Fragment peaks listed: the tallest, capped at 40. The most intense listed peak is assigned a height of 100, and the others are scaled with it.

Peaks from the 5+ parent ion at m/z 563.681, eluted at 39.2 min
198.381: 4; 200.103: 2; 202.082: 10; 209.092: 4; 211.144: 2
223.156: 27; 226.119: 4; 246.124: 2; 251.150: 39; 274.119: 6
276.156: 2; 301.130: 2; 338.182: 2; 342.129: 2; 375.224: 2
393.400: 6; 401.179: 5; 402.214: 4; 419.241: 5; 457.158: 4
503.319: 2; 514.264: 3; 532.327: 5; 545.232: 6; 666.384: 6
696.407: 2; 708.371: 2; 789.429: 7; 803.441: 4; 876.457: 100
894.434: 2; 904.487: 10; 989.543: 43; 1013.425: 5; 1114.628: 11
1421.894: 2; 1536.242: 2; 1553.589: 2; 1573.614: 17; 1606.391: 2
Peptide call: NSAQLSWNKPEDDGGTPITHYKVEK
Est. probability: 0.90
Formula: C123H188N34O42 | Cleavages seen: 10 of 24 | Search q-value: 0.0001 | Neutral mass: 2813.369 Da | Order not fixed by the main ion series: N1-S2, A3-Q4, S6-T16, P17-I18, E24-K25
Annotation: 202.082 [b2]; 276.156 [y2]; 375.224 [y3]; 401.179 [b4]; 503.319 [y4]; 514.264 [b5]; 666.384 [y5]; 803.441 [y6]; 904.487 [y7]; 1114.628 [y9]

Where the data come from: The sample was taken from Schistosoma mansoni. Proteins were subjected to digestion with trypsin.